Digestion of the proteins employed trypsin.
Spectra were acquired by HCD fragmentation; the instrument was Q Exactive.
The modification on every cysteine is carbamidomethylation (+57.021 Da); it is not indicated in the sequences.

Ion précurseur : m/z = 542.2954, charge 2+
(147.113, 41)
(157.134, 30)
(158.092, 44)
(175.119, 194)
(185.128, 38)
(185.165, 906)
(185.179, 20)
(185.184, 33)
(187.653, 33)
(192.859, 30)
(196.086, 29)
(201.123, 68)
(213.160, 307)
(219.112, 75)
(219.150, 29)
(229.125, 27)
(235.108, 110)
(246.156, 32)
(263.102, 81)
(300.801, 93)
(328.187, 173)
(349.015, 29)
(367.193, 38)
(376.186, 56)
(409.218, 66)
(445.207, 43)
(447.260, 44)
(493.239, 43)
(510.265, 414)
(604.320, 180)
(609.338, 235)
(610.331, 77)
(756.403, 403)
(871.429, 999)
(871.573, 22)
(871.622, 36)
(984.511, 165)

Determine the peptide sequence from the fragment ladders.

Converting the precursor at m/z 542.2954 (2+) to neutral mass gives 1082.576 Da.

y ions, from the C-terminus, starting at water plus a proton (19.018):
y1 175.119: +156.101 = R
y2 246.156: +71.037 = A
y3 409.218: +163.062 = Y
y4 510.265: +101.047 = T
y5 609.338: +99.073 = V
y6 756.403: +147.065 = F
y7 871.429: +115.026 = D
y8 984.511: +113.082 = L/I
MH+ - last y ion: 99.07 = V

Start at 1.007 (a proton) and follow the b series from the N-terminus:
b2 213.160: +212.153 = a mass that would fit L/I + V
b3 328.187: +115.027 = D

Result: VLDFVTYAR, 1082.576 Da (calculated). The masses do not tell L from I, so that choice is not read from the ladders.

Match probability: 99%
Assignments: {"175.119": "y1 +R", "246.156": "y2 +A", "409.218": "y3 +Y", "510.265": "y4 +T", "609.338": "y5 +V", "756.403": "y6 +F", "871.429": "y7 +D", "984.511": "y8 +L", "213.160": "b2 +VL", "328.187": "b3 +D", "158.092": "y1-NH3", "493.239": "y4-NH3", "185.165": "a2", "201.123": "internal VT", "235.108": "internal YA", "263.102": "internal DF", "376.186": "internal LDF"}